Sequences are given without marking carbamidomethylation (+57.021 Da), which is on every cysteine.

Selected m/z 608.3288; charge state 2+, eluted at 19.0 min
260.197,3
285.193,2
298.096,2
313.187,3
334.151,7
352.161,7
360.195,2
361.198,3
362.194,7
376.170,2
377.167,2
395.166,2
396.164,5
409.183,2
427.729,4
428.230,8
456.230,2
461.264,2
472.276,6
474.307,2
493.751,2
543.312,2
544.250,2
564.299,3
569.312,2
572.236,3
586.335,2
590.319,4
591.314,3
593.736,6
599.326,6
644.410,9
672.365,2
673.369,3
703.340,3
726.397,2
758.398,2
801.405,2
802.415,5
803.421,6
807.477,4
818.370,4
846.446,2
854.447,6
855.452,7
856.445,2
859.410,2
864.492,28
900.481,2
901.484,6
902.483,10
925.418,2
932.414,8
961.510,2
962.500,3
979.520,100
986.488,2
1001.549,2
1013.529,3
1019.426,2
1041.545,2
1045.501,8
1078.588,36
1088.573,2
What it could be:
* HVDGYGLTVVR, 0.99
Modifications: none | Monoisotopic mass: 1214.6408 Da | Intensity explained: 55% | From protein: Antifreeze protein (MXAN_5582, Q1D0V2) | Protein's organism: Myxococcus xanthus | Observed mass: 1214.643 Da
Assigned peaks: 285.193 = y5-H2O^2+, 334.151 = b3-H2O, 352.161 = b3, 409.183 = b4, 474.307 = y4, 599.326 = parent-H2O^2+, 644.410 = y6, 807.477 = y7, 864.492 = y8, 961.510 = y9-H2O, 962.500 = y9-NH3, 979.520 = y9, 1041.545 = b10, 1078.588 = y10

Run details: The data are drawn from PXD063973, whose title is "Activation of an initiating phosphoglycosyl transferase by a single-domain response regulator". The sample was prepared from Myxococcus xanthus DK 1622. Sample conditions: strain: DK1622 background; material: cells. Peptides were produced with trypsin as the protease. Acquired on Orbitrap Exploris 480 with HCD.